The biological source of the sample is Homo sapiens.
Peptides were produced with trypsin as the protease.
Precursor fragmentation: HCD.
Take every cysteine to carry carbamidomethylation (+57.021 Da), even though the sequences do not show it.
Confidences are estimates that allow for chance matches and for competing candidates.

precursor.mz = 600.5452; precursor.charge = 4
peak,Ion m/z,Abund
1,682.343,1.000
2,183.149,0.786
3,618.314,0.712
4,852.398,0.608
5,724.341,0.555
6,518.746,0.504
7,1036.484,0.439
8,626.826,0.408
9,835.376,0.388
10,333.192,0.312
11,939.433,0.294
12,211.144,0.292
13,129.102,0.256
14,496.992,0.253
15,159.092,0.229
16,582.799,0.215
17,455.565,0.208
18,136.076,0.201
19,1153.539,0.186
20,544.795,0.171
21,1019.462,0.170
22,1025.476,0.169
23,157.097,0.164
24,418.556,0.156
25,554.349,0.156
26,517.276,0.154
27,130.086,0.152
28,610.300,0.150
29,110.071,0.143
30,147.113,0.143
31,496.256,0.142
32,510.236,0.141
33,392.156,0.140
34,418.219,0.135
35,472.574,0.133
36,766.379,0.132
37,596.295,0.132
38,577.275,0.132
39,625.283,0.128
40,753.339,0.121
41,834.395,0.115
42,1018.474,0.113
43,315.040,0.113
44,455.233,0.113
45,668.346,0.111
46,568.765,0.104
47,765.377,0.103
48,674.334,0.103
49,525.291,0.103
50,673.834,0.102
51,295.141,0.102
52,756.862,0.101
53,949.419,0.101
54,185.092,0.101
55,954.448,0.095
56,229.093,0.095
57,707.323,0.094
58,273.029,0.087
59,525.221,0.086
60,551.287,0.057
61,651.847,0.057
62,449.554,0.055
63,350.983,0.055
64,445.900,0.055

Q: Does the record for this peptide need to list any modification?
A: No modifications to list.

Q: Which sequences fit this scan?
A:
1. PISGQKEVHGMAQPSQNNYWK	very high, 99%

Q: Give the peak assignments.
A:
147.113 → y_1
333.192 → y_2
496.256 → y_3
610.300 → y_4
724.341 → y_5
852.398 → y_6
939.433 → y_7
1036.484 → y_8
518.746 → y_8^2
211.144 → b_2
517.276 → b_10^2
582.799 → b_11^2
618.314 → b_12^2
682.343 → b_13^2
455.233 → b_13^3
129.102 → y_1-18
130.086 → y_1-17
835.376 → y_6-17
1018.474 → y_8-18
1019.462 → y_8-17
510.236 → y_8-17^2
673.834 → b_13-17^2
765.377 → b_15-18^2
1025.476 → b_19-17^2
183.149 → a_2
157.097 → int. PS-28
185.092 → int. PS
229.093 → int. NN
392.156 → int. NNY
110.071 → imm H
136.076 → imm Y
159.092 → imm W
674.334 → b_13-17^2 M+1

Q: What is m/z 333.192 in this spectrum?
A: The annotation at m/z 333.192 is y_2, which stands for the last 2 residues (WK), charge 1+.

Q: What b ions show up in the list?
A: b2, b10, b11, b12 and b13.

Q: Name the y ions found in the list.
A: y1, y2, y3, y4, y5, y6, y7 and y8.

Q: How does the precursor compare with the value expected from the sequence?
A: The calculated value is m/z 600.5445, and the resulting error is +1.2 ppm.